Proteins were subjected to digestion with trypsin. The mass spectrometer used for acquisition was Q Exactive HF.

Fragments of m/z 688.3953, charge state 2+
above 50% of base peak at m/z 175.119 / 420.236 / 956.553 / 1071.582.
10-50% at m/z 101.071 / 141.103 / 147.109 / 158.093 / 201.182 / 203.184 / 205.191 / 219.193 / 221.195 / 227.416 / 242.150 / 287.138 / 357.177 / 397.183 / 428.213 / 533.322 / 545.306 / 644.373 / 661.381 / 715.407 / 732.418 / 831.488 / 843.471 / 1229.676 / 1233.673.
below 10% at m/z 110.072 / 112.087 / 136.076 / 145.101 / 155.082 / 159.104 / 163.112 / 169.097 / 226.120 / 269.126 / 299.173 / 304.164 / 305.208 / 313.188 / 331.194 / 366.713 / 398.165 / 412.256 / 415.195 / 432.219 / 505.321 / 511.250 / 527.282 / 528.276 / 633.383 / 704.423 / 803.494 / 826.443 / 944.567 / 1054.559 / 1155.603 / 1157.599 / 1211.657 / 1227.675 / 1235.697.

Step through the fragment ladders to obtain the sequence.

Given a precursor m/z of 688.3953 and a charge of 2+, the neutral mass equals 1374.776 Da.

y series, read from the C-terminus, starting from water plus a proton (19.018):
y1 175.119: +156.101 = R
y2 304.164: +129.045 = E
y3 432.219: +128.055 = Q
y4 545.306: +113.087 = L/I
y5 644.373: +99.067 = V
y6 715.407: +71.034 = A
y7 843.471: +128.064 = Q
y8 956.553: +113.082 = L/I
From: last y ion; to: whole peptide (MH+); difference: 419.23 = D with the terminal +304.21

b series, N-terminal end first, starting from the mass of a proton (1.007):
b1 420.236: +419.229 = D with the terminal +304.21
b2 533.322: +113.086 = L/I
b3 661.381: +128.059 = Q
b4 732.418: +71.037 = A
b5 831.488: +99.070 = V
b6 944.567: +113.079 = L/I
End of the b ladder to MH+ - H2O: 413.21 = a gap (residues unknown)

The peptide matched here is (+304.21)-DLQAVLQER; its mass is calculated as 1374.777 Da. Caveat: nothing in these steps tells L from I.

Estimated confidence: 99%
Peaks accounted for:
175.12 → y1 +R
304.16 → y2 +E
432.22 → y3 +Q
545.31 → y4 +L
644.37 → y5 +V
715.41 → y6 +A
843.47 → y7 +Q
956.55 → y8 +L
420.24 → b1 +(+304.21)-D
533.32 → b2 +L
661.38 → b3 +Q
732.42 → b4 +A
831.49 → b5 +V
944.57 → b6 +L
158.09 → y1-NH3
287.14 → y2-NH3
415.20 → y3-NH3
528.28 → y4-NH3
826.44 → y7-NH3
505.32 → a2
633.38 → a3
704.42 → a4
803.49 → a5
242.15 → int(LQ)
299.17 → int(QAV)
313.19 → int(LQA)
412.26 → int(LQAV)
101.07 → Q immonium
112.09 → R-NH3 immonium